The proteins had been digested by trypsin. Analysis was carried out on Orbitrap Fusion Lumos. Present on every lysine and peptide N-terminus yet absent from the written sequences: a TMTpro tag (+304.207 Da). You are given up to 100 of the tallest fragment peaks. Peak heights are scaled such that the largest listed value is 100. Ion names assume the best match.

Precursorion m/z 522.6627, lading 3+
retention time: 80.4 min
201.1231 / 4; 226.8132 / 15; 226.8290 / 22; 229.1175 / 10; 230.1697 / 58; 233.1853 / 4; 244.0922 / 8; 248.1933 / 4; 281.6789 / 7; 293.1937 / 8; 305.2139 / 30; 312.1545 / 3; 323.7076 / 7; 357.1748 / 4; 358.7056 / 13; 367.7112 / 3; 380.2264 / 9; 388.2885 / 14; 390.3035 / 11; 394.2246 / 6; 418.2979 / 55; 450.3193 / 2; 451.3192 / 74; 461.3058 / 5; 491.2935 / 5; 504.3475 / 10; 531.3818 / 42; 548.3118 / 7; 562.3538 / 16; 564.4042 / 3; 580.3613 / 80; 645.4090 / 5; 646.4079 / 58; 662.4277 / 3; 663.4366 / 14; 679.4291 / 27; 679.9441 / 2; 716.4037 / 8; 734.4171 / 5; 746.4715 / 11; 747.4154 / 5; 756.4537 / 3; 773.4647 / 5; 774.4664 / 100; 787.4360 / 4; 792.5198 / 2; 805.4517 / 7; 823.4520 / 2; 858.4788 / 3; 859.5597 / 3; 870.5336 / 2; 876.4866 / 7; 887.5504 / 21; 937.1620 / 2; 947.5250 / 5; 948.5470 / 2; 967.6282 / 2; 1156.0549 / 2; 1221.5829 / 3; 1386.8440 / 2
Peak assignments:
y_1+ 451.3192
y_2+ 580.3613
y_3+ 679.4291
y_4+ 792.5198
b_1+ 418.2979
b_2+ 531.3818
b_3+ 646.4079
b_4+ 774.4664
b_5+ 887.5504
y_2-H2O+ 562.3538
y_2-H2O++ 281.6789
b_4-H2O+ 756.4537
a_1+ 390.3035
a_4+ 746.4715
a_5+ 859.5597
int. ID-CO 201.1231
int. ID 229.1175
int. DQ 244.0922
int. IDQ 357.1748
whole tag 305.2139
Candidates, best first: {"IIDQLVEK": "confident, 99%"}
Elemental formula: C59[13C]14H126N12[15N]4O20 | Precursor error: -1.4 ppm | Explained intensity: 66% | Order not fixed by the main ion series: none